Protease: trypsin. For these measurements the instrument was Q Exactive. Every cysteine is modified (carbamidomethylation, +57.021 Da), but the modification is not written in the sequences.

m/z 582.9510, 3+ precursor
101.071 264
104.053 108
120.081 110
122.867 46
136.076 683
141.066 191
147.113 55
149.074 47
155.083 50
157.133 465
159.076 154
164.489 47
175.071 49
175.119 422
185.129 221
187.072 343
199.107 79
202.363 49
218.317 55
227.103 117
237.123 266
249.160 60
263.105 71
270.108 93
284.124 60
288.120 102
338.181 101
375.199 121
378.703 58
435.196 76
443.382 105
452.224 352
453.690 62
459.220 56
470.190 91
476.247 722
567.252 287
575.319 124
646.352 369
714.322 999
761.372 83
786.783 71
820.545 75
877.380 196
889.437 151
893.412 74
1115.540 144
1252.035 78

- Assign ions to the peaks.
  175.12 [y1]; 375.20 [y3]; 476.25 [y4]; 575.32 [y5]; 646.35 [y6]; 761.37 [y7]; 889.44 [y9]; 1115.54 [y11]; 185.13 [b2]; 459.22 [y4-NH3]; 157.13 [a2]; 284.12 [internal-PEG]; 470.19 [internal-PEGAD]; 101.07 [Imm-Q]; 104.05 [Imm-M]

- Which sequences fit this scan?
  ALTSMQPEGADAVTAER
How sure: very strong

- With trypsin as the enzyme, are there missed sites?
  No.

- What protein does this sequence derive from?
  Arginine--tRNA ligase (argS, A0AA87TEW0, Treponema medium), residues 15 to 31.

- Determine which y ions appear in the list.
  y1, y3, y4, y5, y6, y7, y9 and y11.

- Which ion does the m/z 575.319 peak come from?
  The peak at m/z 575.319 belongs to y5, i.e. the last 5 residues (VTAER), charge 1+.